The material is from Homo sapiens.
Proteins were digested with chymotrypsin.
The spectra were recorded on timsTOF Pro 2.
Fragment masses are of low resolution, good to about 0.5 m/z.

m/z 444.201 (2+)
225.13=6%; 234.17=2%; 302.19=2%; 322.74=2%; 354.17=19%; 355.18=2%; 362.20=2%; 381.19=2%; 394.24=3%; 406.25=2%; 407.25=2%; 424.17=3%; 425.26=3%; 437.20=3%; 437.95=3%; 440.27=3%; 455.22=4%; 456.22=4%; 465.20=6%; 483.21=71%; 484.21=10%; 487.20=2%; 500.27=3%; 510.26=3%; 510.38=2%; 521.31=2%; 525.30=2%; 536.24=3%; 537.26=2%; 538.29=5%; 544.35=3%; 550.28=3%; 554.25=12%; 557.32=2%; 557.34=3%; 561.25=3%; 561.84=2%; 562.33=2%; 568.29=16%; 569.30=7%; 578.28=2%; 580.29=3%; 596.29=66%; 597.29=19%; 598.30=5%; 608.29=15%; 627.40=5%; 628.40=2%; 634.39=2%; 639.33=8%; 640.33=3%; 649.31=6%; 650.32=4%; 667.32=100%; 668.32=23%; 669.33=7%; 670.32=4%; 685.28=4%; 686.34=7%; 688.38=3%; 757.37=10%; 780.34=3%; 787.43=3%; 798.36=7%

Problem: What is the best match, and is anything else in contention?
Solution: SHEEIAMA (confidence 0.99)

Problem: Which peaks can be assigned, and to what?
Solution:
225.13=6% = b2; 234.17=2% = n/a; 302.19=2% = n/a; 322.74=2% = n/a; 354.17=19% = b3; 355.18=2% = b3 isotope; 362.20=2% = n/a; 381.19=2% = n/a; 394.24=3% = n/a; 406.25=2% = n/a; 407.25=2% = n/a; 424.17=3% = n/a; 425.26=3% = n/a; 437.20=3% = n/a; 437.95=3% = n/a; 440.27=3% = n/a; 455.22=4% = n/a; 456.22=4% = n/a; 465.20=6% = b4-H2O; 483.21=71% = b4; 484.21=10% = b4 isotope; 487.20=2% = n/a; 500.27=3% = n/a; 510.26=3% = n/a; 510.38=2% = n/a; 521.31=2% = n/a; 525.30=2% = n/a; 536.24=3% = n/a; 537.26=2% = n/a; 538.29=5% = n/a; 544.35=3% = n/a; 550.28=3% = n/a; 554.25=12% = n/a; 557.32=2% = n/a; 557.34=3% = n/a; 561.25=3% = n/a; 561.84=2% = n/a; 562.33=2% = n/a; 568.29=16% = a5; 569.30=7% = n/a; 578.28=2% = b5-H2O; 580.29=3% = n/a; 596.29=66% = b5; 597.29=19% = b5 isotope; 598.30=5% = n/a; 608.29=15% = n/a; 627.40=5% = n/a; 628.40=2% = n/a; 634.39=2% = n/a; 639.33=8% = a6; 640.33=3% = n/a; 649.31=6% = b6-H2O; 650.32=4% = n/a; 667.32=100% = b6; 668.32=23% = b6 isotope; 669.33=7% = n/a; 670.32=4% = n/a; 685.28=4% = n/a; 686.34=7% = n/a; 688.38=3% = n/a; 757.37=10% = n/a; 780.34=3% = b7-H2O; 787.43=3% = n/a; 798.36=7% = b7

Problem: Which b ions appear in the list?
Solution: b2, b3, b4, b5, b6 and b7.